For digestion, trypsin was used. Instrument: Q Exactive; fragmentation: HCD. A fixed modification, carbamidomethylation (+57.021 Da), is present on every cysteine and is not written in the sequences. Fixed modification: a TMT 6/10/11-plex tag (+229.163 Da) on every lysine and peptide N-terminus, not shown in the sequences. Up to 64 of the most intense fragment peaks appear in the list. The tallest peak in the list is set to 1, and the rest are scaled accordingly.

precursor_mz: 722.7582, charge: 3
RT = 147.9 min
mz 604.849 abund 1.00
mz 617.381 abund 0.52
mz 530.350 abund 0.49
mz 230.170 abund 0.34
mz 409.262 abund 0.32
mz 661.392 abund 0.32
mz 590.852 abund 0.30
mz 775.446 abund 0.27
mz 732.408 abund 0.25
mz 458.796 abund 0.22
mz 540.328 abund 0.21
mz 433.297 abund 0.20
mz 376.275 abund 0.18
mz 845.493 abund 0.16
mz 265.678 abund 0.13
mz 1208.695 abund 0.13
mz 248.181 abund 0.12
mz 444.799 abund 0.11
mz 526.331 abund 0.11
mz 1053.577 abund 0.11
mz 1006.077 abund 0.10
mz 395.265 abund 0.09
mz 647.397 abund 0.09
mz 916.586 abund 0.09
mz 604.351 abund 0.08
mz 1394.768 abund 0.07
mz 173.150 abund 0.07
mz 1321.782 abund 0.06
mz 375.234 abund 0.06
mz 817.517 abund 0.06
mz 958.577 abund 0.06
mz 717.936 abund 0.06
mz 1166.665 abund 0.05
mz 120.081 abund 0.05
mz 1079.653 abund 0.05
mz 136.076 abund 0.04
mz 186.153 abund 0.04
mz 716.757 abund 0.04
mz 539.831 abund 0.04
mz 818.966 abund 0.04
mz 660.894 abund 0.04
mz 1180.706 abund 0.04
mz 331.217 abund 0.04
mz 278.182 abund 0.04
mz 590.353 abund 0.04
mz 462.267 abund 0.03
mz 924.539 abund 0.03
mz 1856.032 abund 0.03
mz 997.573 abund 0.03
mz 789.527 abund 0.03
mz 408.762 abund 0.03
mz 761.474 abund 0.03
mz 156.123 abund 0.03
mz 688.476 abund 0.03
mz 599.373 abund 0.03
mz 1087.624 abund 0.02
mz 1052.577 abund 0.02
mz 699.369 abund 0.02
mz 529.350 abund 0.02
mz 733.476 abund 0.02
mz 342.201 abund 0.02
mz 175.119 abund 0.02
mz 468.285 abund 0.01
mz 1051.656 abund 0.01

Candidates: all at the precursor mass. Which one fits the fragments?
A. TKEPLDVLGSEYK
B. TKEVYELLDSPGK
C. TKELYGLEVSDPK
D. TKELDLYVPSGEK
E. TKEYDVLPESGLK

B, sequence TKEVYELLDSPGK. Counting the matched b and y ions gives 5 for A, 24 for B, 5 for C, 8 for D and 5 for E.

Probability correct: 99%
Annotated peaks: [(376.275, "y1 +K"), (433.297, "y2 +G"), (530.350, "y3 +P"), (265.678, "y3++"), (617.381, "y4 +S"), (732.408, "y5 +D"), (845.493, "y6 +L"), (958.577, "y7 +L"), (1087.624, "y8 +E"), (331.217, "b1 +T"), (688.476, "b2 +K"), (817.517, "b3 +E"), (409.262, "b3++"), (916.586, "b4 +V"), (458.796, "b4++"), (1079.653, "b5 +Y"), (540.328, "b5++"), (1208.695, "b6 +E"), (604.849, "b6++"), (1321.782, "b7 +L"), (661.392, "b7++"), (717.936, "b8++ +L"), (775.446, "b9++ +D"), (818.966, "b10++ +S"), (599.373, "y4-H2O"), (789.527, "a3"), (1051.656, "a5"), (716.757, "precursor-H2O+++"), (342.201, "int LLD"), (136.076, "imm Y"), (230.170, "whole tag")]